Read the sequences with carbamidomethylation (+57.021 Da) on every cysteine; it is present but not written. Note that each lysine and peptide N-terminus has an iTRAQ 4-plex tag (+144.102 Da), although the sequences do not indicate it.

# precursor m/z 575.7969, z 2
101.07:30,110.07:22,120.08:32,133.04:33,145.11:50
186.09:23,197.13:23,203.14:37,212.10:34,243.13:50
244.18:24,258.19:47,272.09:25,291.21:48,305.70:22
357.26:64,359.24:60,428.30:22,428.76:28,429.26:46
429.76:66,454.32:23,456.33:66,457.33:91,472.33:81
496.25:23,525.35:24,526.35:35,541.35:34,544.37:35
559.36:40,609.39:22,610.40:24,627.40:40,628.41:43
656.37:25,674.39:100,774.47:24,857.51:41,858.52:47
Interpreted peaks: b1 +I (258.19), b2 +T (359.24), b3 +I (472.33), b4 +S (559.36), b5 +D (674.39), y2-NH3 (243.13), b3-H2O (454.32), b4-H2O (541.35), b5-H2O (656.37), imm Q (101.07), imm C(cam) (133.04), whole tag (145.11)
Call: ITISDCGQL, 0.99
PTMs: only the fixed ones
Calculated mass: 1149.5822 Da
Precursor mass error: -2.5 ppm
Share of listed intensity explained: 36%
Bonds covered: 5 of 8
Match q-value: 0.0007
Protein: Peptidyl-prolyl cis-trans isomerase A (Ppia, P17742)

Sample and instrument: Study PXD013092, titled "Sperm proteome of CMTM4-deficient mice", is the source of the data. Organism of origin: Mus musculus. Sample conditions: material: sperm; itraq mix: Cmtm4 knockout and wild type. The enzyme used for digestion was trypsin. The instrument used was Q Exactive.